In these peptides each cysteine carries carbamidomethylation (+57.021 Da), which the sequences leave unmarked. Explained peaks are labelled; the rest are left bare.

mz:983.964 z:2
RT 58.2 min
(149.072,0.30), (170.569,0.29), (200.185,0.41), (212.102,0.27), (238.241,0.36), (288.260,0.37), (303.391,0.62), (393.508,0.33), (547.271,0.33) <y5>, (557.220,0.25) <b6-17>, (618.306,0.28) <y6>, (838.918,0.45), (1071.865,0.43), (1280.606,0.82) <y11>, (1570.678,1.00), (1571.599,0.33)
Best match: QATSDALIQEYEAAEEAK
Reliability: about even, 60%
Neutral mass: 1965.913 Da

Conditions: The sample was prepared from Schistosoma mansoni. The sample: material: esophageal fragment of adult worm; time: adult, 45 days after mouse infection. The digesting enzyme was trypsin. Tandem mass spectra were obtained on Q Exactive HF.